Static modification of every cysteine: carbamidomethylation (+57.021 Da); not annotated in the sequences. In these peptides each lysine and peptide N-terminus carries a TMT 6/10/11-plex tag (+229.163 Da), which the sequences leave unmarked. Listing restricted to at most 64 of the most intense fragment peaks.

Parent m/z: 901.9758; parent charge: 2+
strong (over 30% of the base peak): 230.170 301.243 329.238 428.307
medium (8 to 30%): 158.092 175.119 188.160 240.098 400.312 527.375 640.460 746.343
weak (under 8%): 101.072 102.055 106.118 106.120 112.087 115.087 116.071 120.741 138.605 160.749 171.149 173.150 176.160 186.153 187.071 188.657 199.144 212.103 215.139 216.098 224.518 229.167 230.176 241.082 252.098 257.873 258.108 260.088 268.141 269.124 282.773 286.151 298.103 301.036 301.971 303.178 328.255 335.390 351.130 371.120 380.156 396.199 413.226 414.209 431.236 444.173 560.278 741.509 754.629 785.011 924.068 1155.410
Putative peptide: VVVLTNSDGEEQQR (confidence 99%)
Mods: only the fixed ones
Precursor mass error: -0.1 ppm
Bond coverage: 10 of 13
Protein: E1 ubiquitin-activating enzyme (Uba1, Q8T0L3)
Position in protein: 306-319
Protein's organism: Drosophila melanogaster
Residues whose order the peaks leave open: N6-D8, G9-E10
Peaks accounted for:
ion	m/z
immonium Q	101.07
immonium E	102.06
immonium R-NH3	112.09
y(1)-NH3	158.09
int. VV-CO	171.15
y(1)	175.12
int. GE	187.07
int. VV	199.14
int. LT	215.14
int. TN	216.10
cleaved tag	230.17
int. EQ-H2O	240.10
int. EQ	258.11
int. SDG	260.09
y(2)-NH3	286.15
a(1)	301.24
y(2)	303.18
b(1)	329.24
a(2)	400.31
y(3)-H2O	413.23
y(3)-NH3	414.21
b(2)	428.31
y(3)	431.24
int. GEEQ	444.17
b(3)	527.38
y(4)	560.28
b(4)	640.46
b(5)	741.51
y(6)	746.34

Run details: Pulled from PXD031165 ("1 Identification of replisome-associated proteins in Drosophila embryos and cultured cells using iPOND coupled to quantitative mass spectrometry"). The sample derives from Drosophila melanogaster. Recorded for this sample: material: whole embryos; time: 3-5 h after egg laying (post-MZT); extract: iPOND streptavidin pull-down of EdU-labelled nascent chromatin; multiplexed conditions: EdU pulse and thymidine chase replicates. Proteolysis was carried out with trypsin. Fragmented using HCD.